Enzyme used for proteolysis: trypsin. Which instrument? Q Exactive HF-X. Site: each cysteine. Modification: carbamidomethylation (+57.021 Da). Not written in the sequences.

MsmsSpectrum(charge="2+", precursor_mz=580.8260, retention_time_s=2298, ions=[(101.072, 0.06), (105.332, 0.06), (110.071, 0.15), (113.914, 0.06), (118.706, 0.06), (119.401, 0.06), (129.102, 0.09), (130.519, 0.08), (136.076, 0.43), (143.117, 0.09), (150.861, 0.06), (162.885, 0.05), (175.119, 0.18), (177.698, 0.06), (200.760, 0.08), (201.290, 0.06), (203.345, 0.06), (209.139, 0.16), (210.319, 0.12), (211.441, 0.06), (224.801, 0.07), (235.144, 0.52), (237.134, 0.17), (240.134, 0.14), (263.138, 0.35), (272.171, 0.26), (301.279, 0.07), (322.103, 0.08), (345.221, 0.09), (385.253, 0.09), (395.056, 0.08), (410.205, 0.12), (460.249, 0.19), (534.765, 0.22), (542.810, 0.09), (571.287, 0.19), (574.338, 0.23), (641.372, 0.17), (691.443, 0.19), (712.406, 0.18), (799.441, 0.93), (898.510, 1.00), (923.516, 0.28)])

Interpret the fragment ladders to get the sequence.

The 2+ precursor at m/z 580.8260 corresponds to a neutral mass of 1159.637 Da.

Beginning at water plus a proton (19.018), read the y ions from the C-terminus:
y1 175.119: +156.101 = R
y2 272.171: +97.052 = P
y3 385.253: +113.082 = L/I
y5 641.372: +256.119 = possibly Q + Q
y6 712.406: +71.034 = A
y7 799.441: +87.035 = S
y8 898.510: +99.069 = V
Subtract the last y ion from the whole peptide (MH+): 262.13 = a mass that would fit V + Y

So far the sequence reads (262.13 Da)VSA(256.119 Da)LPR, with masses in place of the unread parts. Each L may be isoleucine.

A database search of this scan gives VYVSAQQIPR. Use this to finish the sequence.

The gap of 262.13 is VY, calculated 262.132.
The gap of 256.119 is QQ, calculated 256.117.
The peptide's calculated mass is 1159.635 Da.

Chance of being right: 99%
Labelled peaks:
898.510,y8
799.441,y7
235.144,a2
136.076,Y immonium
263.138,b2
272.171,y2
712.406,y6
175.119,y1
641.372,y5
385.253,y3
101.072,Q immonium